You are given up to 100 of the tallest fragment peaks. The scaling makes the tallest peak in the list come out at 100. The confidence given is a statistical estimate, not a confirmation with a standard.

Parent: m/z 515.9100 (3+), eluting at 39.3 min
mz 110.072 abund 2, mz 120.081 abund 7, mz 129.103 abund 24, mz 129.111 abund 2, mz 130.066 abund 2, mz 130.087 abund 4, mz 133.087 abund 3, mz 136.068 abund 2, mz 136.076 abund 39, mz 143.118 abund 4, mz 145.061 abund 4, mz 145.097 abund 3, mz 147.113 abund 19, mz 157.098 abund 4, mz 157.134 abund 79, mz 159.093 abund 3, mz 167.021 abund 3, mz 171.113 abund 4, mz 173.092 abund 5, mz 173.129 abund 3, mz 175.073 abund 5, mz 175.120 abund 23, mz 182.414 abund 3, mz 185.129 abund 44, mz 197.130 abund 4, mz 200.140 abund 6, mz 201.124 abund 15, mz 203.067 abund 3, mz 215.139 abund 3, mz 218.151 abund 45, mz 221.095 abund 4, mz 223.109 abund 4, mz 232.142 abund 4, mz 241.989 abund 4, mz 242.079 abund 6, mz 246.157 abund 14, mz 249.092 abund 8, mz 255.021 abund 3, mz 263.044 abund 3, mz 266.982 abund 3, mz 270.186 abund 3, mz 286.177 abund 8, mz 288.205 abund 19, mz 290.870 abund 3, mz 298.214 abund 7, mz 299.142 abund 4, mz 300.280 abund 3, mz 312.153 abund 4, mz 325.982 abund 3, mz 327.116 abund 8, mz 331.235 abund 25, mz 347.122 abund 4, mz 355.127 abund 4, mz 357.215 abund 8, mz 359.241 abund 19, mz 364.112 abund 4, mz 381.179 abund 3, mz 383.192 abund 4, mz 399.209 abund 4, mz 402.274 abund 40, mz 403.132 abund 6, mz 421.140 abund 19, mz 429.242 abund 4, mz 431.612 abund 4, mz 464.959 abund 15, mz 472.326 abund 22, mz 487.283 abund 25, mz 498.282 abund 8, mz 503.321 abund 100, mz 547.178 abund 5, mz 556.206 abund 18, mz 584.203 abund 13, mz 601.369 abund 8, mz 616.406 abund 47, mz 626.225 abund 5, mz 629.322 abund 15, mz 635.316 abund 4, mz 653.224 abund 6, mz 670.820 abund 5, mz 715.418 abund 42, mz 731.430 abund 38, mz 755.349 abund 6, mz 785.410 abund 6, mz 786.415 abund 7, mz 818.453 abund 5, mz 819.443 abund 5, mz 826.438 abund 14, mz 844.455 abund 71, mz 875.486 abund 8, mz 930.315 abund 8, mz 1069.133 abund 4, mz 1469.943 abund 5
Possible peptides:
#1 M[+15.9949]TDGYSGSDLTALAK: 0.99
PTMs: oxidation on M1
Explained intensity: 58%
Source protein: Spastin (SPAST, Q9UBP0)
Residues: 540-554
Observed mass: 1544.708 Da
Order taken from the database: M1-T2, D3-G4, G7-S8
Ions assigned: 129.103 -> y(1)-H2O; 130.087 -> y(1)-NH3; 136.076 -> Y immonium; 145.061 -> int SG; 145.097 -> int TA-CO; 147.113 -> y(1); 157.134 -> int AL-CO; 173.092 -> int TA; 175.073 -> int SD-CO; 185.129 -> int AL; 197.130 -> int LT-H2O; 200.140 -> y(2)-H2O; 201.124 -> y(2)-NH3; 203.067 -> int SD; 215.139 -> int LT; 218.151 -> y(2); 221.095 -> a(2); 249.092 -> b(2); 286.177 -> int LTA; 331.235 -> y(3); 347.122 -> int SGSD; 357.215 -> y(7)-H2O(2+); 402.274 -> y(4); 403.132 -> b(4)-H2O; 421.140 -> b(4); 429.242 -> y(9)-H2O(2+); 503.321 -> y(5); 556.206 -> a(5); 584.203 -> b(5); 616.406 -> y(6); 653.224 -> b(6)-H2O; 731.430 -> y(7); 875.486 -> y(9); 930.315 -> b(9)

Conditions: Sample source (organism): Homo sapiens. The proteins underwent trypsin digestion. Fragmentation technique: HCD.